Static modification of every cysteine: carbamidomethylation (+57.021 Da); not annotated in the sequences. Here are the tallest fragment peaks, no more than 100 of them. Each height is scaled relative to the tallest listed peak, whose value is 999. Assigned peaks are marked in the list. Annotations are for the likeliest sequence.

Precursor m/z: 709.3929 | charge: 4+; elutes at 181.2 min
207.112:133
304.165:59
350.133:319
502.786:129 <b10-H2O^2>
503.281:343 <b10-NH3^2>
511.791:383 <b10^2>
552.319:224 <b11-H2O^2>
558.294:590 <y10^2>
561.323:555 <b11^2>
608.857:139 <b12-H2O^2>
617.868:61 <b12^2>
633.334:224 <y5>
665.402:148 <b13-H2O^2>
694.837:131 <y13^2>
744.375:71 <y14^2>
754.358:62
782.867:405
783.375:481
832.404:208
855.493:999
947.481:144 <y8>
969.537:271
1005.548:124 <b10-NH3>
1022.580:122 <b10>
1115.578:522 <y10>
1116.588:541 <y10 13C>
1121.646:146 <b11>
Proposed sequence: QQGLRTPGLAVILVGTDPASQVYVSHK 90%
Modifications: none | Molecular formula: C126H208N36O38 | Calculated mass: 2833.5450 Da | Mass error: -0.9 ppm | Backbone bonds with an ion: 8 of 26 | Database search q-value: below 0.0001 | Protein match: Bifunctional protein FolD 2 (folD2, Q88KM5) | Taxon: Pseudomonas putida

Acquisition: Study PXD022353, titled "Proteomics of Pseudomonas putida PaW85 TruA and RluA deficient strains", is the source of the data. Organism(s): Pseudomonas putida KT2440. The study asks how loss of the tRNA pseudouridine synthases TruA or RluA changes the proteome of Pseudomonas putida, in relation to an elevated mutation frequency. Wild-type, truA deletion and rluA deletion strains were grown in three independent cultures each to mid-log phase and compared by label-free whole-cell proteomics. Sample details: strain: PaW85 (KT2440 isogenic); material: whole cells; genotype: truA deletion; medium: M9 glucose + casamino acids; time: mid-log phase. The protein sample was treated with trypsin for digestion. Instrument | LTQ Orbitrap XL.